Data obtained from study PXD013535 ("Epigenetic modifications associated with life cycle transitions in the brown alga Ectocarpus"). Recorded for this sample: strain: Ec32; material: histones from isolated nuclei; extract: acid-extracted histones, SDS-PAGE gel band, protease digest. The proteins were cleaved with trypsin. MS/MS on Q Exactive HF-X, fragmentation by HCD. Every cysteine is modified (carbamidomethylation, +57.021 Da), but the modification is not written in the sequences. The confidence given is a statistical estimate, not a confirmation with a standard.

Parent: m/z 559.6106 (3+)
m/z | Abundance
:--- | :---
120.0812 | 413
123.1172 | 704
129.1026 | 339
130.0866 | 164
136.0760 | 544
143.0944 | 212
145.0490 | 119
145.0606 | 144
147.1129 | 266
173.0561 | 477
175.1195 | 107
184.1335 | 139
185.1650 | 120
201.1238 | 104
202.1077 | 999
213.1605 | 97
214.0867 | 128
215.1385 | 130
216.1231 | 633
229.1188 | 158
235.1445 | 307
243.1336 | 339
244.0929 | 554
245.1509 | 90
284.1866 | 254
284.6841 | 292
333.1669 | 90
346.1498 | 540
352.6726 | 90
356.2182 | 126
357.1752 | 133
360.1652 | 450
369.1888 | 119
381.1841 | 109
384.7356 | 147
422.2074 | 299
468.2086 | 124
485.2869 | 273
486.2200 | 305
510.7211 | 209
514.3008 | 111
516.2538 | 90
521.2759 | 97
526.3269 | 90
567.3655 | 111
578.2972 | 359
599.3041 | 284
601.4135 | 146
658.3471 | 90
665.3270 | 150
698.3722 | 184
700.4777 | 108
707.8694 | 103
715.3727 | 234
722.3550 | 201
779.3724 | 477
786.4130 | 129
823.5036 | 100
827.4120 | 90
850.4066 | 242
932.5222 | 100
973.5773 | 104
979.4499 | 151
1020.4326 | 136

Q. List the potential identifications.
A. DGALELVEAGGSGVM[Oxidation]QK
Match confidence: 99%

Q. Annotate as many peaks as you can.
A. y1-H2O 129.1026, y1-NH3 130.0866, a2 145.0606, y1 147.1129, b2 173.0561, b3 244.0929, y6^2 333.1669, y7-H2O^2 352.6726, int. LEL 356.2182, b4 357.1752, y8-H2O^2 381.1841, y3 422.2074, b5-H2O 468.2086, b5 486.2200, y5-CH4SO 514.3008, y4 521.2759, y5 578.2972, b6 599.3041, y6 665.3270, b7 698.3722, y8-CH4SO 715.3727, y7 722.3550, y8 779.3724, y9-CH4SO 786.4130, b8 827.4120, y9 850.4066, y10 979.4499

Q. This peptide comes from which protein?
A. Metacaspase (Esi_0024_0077, D8LJ59), residues 321 to 337.

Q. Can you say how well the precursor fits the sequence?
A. Against the calculated m/z of 559.6102, the error is +0.8 ppm.